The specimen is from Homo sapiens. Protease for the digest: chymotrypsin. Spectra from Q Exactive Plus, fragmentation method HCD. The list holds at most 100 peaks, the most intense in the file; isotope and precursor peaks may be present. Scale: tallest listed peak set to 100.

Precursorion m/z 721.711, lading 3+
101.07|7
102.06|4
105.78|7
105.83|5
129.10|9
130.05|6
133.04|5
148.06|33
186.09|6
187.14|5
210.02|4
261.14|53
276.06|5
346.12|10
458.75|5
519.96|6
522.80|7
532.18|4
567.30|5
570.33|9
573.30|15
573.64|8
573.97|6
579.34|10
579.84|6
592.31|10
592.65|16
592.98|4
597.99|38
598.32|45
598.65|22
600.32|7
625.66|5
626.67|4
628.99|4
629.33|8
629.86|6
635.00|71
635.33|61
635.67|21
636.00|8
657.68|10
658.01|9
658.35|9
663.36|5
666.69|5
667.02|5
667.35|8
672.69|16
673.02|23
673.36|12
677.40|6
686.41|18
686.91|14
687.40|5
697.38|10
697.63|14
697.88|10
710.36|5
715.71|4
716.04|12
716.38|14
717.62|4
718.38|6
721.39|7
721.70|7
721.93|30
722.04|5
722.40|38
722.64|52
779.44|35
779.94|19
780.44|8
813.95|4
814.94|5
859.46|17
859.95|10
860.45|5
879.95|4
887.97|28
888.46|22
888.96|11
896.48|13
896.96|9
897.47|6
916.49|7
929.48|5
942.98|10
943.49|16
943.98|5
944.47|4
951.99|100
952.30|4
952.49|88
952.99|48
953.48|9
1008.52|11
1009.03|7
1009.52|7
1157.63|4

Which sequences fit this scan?
GSRNGKTSKKITIADC(cam)GQLE (confidence 99%)

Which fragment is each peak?
immonium Q: 101.07
immonium E: 102.06
y1-H2O: 130.05
immonium C(cam): 133.04
y1: 148.06
internal GQ: 186.09
y2: 261.14
internal DC(cam): 276.06
internal C(cam)GQ: 346.12
b9++: 458.75
b10++: 522.80
b11-H2O++: 570.33
b11++: 579.34
b11++ M+1: 579.84
b6: 600.32
b12++: 629.86
b13-H2O++: 677.40
b13++: 686.41
b13++ M+1: 686.91
b13++ M+2: 687.40
precursor-H2O+++: 715.71
precursor-NH3+++: 716.04
precursor-NH3+++ M+1: 716.38
b15++: 779.44
b15++ M+1: 779.94
b15++ M+2: 780.44
b16++: 859.46
b17++: 887.97
b17++ M+1: 888.46
b17++ M+2: 888.96
b9: 916.49
b18-H2O++: 942.98
b18-NH3++: 943.49
b18++: 951.99
b18++ M+1: 952.49
b18++ M+2: 952.99
b19++: 1008.52
b19++ M+1: 1009.03